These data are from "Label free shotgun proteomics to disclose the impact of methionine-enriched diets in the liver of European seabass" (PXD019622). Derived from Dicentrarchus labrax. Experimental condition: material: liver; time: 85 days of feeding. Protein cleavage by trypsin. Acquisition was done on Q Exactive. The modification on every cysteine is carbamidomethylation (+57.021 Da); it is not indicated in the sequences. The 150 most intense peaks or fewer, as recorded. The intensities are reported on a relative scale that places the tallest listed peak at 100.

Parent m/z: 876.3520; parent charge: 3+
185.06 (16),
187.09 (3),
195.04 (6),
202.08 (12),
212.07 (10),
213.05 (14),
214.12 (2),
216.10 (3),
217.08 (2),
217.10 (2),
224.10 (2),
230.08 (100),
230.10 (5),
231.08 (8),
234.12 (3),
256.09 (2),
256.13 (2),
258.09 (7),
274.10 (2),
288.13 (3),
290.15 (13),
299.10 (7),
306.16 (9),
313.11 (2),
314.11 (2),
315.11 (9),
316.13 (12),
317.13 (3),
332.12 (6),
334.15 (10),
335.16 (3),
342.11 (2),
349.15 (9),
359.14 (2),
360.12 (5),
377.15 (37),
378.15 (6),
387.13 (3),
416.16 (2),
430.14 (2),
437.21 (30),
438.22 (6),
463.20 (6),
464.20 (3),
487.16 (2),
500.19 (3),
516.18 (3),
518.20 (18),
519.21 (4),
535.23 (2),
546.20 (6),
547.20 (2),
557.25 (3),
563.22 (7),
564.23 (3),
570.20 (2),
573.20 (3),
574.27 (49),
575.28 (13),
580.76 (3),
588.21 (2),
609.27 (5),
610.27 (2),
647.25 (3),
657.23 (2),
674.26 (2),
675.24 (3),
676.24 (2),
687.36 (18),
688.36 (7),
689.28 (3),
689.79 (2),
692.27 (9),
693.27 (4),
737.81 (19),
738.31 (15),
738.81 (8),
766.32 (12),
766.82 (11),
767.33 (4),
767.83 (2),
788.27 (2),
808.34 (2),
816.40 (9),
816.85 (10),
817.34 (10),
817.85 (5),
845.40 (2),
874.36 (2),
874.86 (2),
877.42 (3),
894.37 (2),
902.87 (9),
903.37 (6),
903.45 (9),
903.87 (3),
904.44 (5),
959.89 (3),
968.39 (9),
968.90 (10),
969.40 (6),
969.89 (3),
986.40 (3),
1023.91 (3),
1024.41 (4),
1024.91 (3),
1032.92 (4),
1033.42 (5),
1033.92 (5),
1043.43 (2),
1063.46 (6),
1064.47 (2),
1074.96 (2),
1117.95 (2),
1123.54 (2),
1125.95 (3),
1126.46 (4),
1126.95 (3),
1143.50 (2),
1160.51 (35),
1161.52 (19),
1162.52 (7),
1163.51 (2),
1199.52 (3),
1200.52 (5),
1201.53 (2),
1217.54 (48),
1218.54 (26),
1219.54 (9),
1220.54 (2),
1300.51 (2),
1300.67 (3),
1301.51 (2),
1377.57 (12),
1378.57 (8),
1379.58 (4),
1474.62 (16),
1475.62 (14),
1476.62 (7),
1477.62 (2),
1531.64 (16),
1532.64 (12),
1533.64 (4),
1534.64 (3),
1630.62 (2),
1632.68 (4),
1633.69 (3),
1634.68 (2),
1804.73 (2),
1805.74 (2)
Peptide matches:
- DNFWEMGDTGPCGPCSEIHFDR - very strong
Mods: only the fixed ones
Molecular formula: C111H155N31O38S3
Calculated monoisotopic mass: 2626.0311 Da
Backbone bonds with an ion: 18 of 21
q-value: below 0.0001
Protein: Alanine--tRNA ligase (AARS, A0A8C4ETP0)
Taxon: Dicentrarchus labrax
Observed mass: 2626.034 Da
Order taken from the database: D1-N2, C15-S16, D21-R22
Explained peaks: 290.15 y2, 437.21 y3, 574.27 y4, 687.36 y5, 816.40 y6, 1063.46 y8, 1160.51 y9, 580.76 y9^2, 1217.54 y10, 609.27 y10^2, 1377.57 y11, 689.28 y11^2, 1474.62 y12, 737.81 y12^2, 1531.64 y13, 766.32 y13^2, 1632.68 y14, 816.85 y14^2, 874.36 y15^2, 1804.73 y16, 902.87 y16^2, 968.39 y17^2, 1032.92 y18^2, 1125.95 y19^2, 230.08 b2, 377.15 b3, 563.22 b4, 692.27 b5, 557.25 y4-NH3, 1199.52 y10-H2O, 808.34 y14-NH3^2, 959.89 y17-NH3^2, 1023.91 y18-H2O^2, 212.07 b2-H2O, 213.05 b2-NH3, 359.14 b3-H2O, 360.12 b3-NH3, 546.20 b4-NH3, 674.26 b5-H2O, 675.24 b5-NH3, 202.08 a2, 349.15 a3, 535.23 a4, 217.08 internal DT, 230.10 internal PC-CO, 256.09 internal GDT-H2O, 256.13 internal TGP, 258.09 internal PC, 274.10 internal GDT, 288.13 internal WE-CO, 306.16 internal FW-CO, 315.11 internal GPC, 316.13 internal WE, 334.15 internal FW, 416.16 internal TGPC, 463.20 internal FWE, 231.08 b2 iso1, 317.13 internal WE iso1, 335.16 internal FW iso1, 378.15 b3 iso1, 438.22 y3 iso1, 464.20 internal FWE iso1, 547.20 b4-NH3 iso1, 564.23 b4 iso1, 575.28 y4 iso1, 676.24 b5-NH3 iso1, 688.36 y5 iso1, 689.79 y11^2 iso1, 693.27 b5 iso1, 738.31 y12^2 iso1, 738.81 y12^2 iso2, 766.82 y13^2 iso1, 767.33 y13^2 iso2, 767.83 y13^2 iso3, 817.34 y14^2 iso1, 817.85 y14^2 iso2, 874.86 y15^2 iso1, 903.37 y16^2 iso1, 903.87 y16^2 iso2, 968.90 y17^2 iso1, 969.40 y17^2 iso2, 969.89 y17^2 iso3, 1024.41 y18-H2O^2 iso1, 1024.91 y18-H2O^2 iso2, 1033.42 y18^2 iso1, 1033.92 y18^2 iso2, 1064.47 y8 iso1, 1126.46 y19^2 iso1, 1126.95 y19^2 iso2, 1161.52 y9 iso1, 1162.52 y9 iso2, 1163.51 y9 iso3, 1218.54 y10 iso1, 1219.54 y10 iso2, 1220.54 y10 iso3, 1378.57 y11 iso1, 1379.58 y11 iso2, 1475.62 y12 iso1, 1476.62 y12 iso2, 1477.62 y12 iso3, 1532.64 y13 iso1, 1533.64 y13 iso2, 1534.64 y13 iso3, 1633.69 y14 iso1, 1634.68 y14 iso2, 1805.74 y16 iso1